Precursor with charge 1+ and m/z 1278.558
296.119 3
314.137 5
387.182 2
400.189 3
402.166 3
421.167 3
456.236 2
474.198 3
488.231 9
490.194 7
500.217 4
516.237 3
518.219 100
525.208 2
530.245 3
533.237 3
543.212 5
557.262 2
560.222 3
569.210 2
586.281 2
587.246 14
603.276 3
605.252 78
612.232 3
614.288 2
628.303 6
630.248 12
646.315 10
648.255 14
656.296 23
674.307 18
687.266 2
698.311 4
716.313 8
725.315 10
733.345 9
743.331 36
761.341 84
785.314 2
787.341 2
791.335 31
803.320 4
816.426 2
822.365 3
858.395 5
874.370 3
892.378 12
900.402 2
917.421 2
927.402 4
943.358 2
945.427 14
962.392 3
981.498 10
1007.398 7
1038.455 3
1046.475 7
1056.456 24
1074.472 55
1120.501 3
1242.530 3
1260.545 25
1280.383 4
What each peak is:
y3 +SEW	421.167
y4 +P	518.219
y5 +S	605.252
y6 +W	791.335
y7 +T	892.378
y8 +D	1007.398
y9 +I	1120.501
b4	387.182
b5 +T	488.231
b6 +W	674.307
b7 +S	761.341
b8 +P	858.395
b9 +S	945.427
b10 +E	1074.472
y4-H2O	500.217
y5-H2O	587.246
y7-H2O	874.370
b6-H2O	656.296
b7-H2O	743.331
b9-H2O	927.402
b10-H2O	1056.456
a6	646.315
a7	733.345
a9	917.421
a10	1046.475
p-H2O	1260.545
int(PSE-H2O)	296.119
int(PSE)	314.137
int(DTWS)	490.194
int(IDTW)	516.237
Best match: SAIDTWSPSEW (0.99)
Elemental formula: C58H79N13O20 | Calculated mass: 1277.5564 Da | Bonds covered: 9 of 10 | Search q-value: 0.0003 | Species: Homo sapiens | Neutral mass: 1277.551 Da | Order not fixed by the main ion series: S1-A2

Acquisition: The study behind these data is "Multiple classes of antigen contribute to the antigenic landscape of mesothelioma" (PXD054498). The analysed material came from Homo sapiens. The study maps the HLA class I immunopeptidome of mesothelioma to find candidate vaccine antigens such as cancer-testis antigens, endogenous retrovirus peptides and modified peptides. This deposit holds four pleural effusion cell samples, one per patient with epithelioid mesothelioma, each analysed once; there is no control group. No protease was added before measurement. Mass spectrometer: Bruker Daltonics timsTOF series.